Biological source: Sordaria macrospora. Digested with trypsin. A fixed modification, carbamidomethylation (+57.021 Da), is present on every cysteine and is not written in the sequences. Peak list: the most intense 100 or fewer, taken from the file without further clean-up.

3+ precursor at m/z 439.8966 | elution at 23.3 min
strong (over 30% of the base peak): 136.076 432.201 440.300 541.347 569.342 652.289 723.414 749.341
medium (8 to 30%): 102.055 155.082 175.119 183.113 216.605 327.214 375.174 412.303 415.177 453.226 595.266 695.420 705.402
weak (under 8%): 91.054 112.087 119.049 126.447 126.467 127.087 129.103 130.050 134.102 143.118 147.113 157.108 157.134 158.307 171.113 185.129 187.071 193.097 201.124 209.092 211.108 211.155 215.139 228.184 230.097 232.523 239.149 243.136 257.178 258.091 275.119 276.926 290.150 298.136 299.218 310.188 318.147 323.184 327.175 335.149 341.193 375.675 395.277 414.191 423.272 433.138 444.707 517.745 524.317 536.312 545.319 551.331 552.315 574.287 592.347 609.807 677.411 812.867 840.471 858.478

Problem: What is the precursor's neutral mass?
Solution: 1316.668 Da, i.e. (m/z − 1.00728) × 3.

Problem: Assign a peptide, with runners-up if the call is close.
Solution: RVALEPGYPCR
Probability correct: 99%

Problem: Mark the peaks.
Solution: y1 = 175.12, y2 = 335.15, y3 = 432.20, y3^2 = 216.61, y4 = 595.27, y4^2 = 298.14, y5 = 652.29, y6 = 749.34, y6^2 = 375.17, b3 = 327.21, b5 = 569.34, b7 = 723.41, y1-18 = 157.11, y3-18 = 414.19, y3-17 = 415.18, b2-17 = 239.15, b3-17 = 310.19, b4-17 = 423.27, b5-18 = 551.33, b5-17 = 552.32, b7-18 = 705.40, a2 = 228.18, a3 = 299.22, a5 = 541.35, a7 = 695.42, internal PG-28 = 127.09, internal VA-28 = 143.12, internal PG = 155.08, internal AL-28 = 157.13, internal VA = 171.11, internal AL = 185.13, internal LE-28 = 215.14, internal PC-28 = 230.10, internal LE = 243.14, internal PC = 258.09, internal PGY = 318.15, Imm-E = 102.06, Imm-R-17 = 112.09, Imm-Y = 136.08, y6^2+i = 375.68